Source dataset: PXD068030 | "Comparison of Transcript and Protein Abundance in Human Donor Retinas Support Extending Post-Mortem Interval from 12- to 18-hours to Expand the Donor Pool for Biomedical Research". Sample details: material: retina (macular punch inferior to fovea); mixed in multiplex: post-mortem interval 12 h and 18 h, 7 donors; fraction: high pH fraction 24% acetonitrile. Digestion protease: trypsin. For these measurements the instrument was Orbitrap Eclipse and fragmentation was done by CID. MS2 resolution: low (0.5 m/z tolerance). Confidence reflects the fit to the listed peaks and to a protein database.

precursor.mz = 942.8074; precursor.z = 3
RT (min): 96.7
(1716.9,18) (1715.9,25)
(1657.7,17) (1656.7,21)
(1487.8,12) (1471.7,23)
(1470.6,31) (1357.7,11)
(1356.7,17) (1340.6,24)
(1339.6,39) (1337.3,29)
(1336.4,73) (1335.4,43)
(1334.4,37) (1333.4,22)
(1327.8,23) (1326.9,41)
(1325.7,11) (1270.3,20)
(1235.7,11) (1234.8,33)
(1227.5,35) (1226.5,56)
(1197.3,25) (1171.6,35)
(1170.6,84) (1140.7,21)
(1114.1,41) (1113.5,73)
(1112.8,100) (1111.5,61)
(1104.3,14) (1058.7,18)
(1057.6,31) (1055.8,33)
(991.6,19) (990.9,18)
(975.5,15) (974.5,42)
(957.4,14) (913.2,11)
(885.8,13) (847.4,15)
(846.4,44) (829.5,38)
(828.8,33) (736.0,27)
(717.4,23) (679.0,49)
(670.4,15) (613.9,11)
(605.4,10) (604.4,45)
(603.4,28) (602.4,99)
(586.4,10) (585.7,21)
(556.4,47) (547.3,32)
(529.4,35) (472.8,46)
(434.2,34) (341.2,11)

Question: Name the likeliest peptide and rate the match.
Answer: (tmtpro)-ELGPQDLLWMLDHQEDGGEALR
Confidence: 0.99

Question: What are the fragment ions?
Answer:
341.2,y_3-H2O
434.2,b_1
529.4,b_2-H2O or b_7^2
547.3,b_2
556.4,y_10^2
586.4,b_3-H2O
602.4,y_6
603.4,y_6 13C
604.4,b_3
605.4,b_3 13C
613.9,y_11^2
670.4,y_12^2
717.4,y_7
736.0,y_13^2
828.8,y_14^2
829.5,b_5
846.4,y_8
847.4,y_8 13C
885.8,y_15^2
957.4,y_9-NH3
974.5,y_9
975.5,y_9 13C
1055.8,b_15^2
1057.6,b_7
1058.7,b_7 13C
1104.3,b_16-H2O^2
1111.5,y_10
1113.5,b_16^2
1140.7,y_20^2
1170.6,b_8
1171.6,b_8 13C
1197.3,y_21^2
1226.5,y_11
1227.5,y_11 13C
1234.8,b_19^2
1270.3,b_20^2
1326.9,b_21^2
1339.6,y_12
1340.6,y_12 13C
1356.7,b_9
1357.7,b_9 13C
1470.6,y_13
1471.7,y_13 13C
1487.8,b_10
1656.7,y_14
1657.7,y_14 13C
1715.9,b_12
1716.9,b_12 13C

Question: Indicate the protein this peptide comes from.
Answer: L-fucose kinase (FCSK, Q8N0W3), residues 499 to 520.

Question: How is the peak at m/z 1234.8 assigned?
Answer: For m/z 1234.8, the assignment is b_19^2: the first 19 residues (ELGPQDLLWMLDHQEDGGE), charge 2+.

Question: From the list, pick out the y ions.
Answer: y6, y7, y8, y9, y10, y11, y12, y13, y14, y15, y20 and y21.

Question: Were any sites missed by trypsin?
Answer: None were missed.